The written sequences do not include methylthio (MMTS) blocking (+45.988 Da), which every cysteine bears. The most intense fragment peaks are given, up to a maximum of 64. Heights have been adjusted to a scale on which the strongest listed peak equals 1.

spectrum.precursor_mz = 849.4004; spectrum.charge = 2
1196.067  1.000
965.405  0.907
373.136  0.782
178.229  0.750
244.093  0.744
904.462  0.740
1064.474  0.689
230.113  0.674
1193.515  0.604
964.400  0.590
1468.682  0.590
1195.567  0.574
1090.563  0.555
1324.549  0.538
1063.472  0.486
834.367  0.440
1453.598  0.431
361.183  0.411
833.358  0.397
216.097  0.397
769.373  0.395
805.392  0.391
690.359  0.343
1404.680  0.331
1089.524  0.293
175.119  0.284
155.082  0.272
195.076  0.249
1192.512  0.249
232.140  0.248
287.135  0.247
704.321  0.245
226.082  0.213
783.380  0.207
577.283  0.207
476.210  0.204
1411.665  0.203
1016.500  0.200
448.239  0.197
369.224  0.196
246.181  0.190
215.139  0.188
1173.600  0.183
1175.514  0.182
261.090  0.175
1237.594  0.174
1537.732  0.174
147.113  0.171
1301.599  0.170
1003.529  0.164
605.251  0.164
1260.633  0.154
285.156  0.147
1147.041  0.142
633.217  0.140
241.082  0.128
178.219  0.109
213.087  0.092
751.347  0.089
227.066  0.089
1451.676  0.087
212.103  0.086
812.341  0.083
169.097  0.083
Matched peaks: {"y1 +K": 147.11, "y2 +V": 246.18, "y4 +SD": 448.24, "y5 +E": 577.28, "y7 +DL": 805.39, "y8 +V": 904.46, "y9 +V": 1003.53, "y10 +S": 1090.56, "y11 +M(+15.99)": 1237.59, "y13 +SS": 1411.67, "y14 +G": 1468.68, "b2 +TQ": 230.11, "b3 +G": 287.14, "y11-CH4SO": 1173.60, "y12-CH4SO": 1260.63, "y14-CH4SO": 1404.68, "b2-H2O": 212.10, "b2-NH3": 213.09}
Possible sequences:
#1 TQGSSM(+15.99)SVVDLESDVK (0.99)
Modifications: oxidation on M6
Calculated monoisotopic mass: 1696.7825 Da
Share of listed intensity explained: 26%
Backbone bonds with an ion: 11 of 15
Protein match: DNA topoisomerase 2-alpha (Top2a, Q01320)
Protein positions: 1367-1382
Species: Mus musculus
Neutral mass: 1696.786 Da
Residues whose order the peaks leave open: T1-Q2, D10-L11, S13-D14
Probably mixed in: NEEMEVMEVEDEGR (2+, m/z 848.34): y1 175.12, y2 232.14, b2 244.09, y3 361.18, b3 373.14, y4 476.21, y5 605.25, b5 633.22, y6 704.32, y7 833.36, y8 964.40, y9 1063.47, y10 1192.51

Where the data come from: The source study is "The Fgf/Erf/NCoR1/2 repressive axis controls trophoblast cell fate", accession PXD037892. Origin (species): Mus musculus. The study asks how Fgf/Erk signalling inhibition in mouse trophoblast stem cells turns the repressor Erf into a partner of the NCoR1/2 co-repressor complex to drive differentiation. Flag-tagged Erf or Tbl1x was pulled down from nuclear extracts of PD0325901-treated cells and interactors were identified by mass spectrometry. These two runs are Tbl1x-3xFlag pull-downs after PD treatment. Recorded for this sample: strain: TSGFP trophoblast stem cell line; material: trophoblast stem cells; genotype: Tbl1x-3xFlag overexpression; treatment: PD0325901; dose: 3 µM; extract: anti-FLAG co-immunoprecipitation of nuclear extract, on-bead digest; method: Orbitrap Fusion Lumos. Digestion protease: trypsin. The fragmentation method was HCD.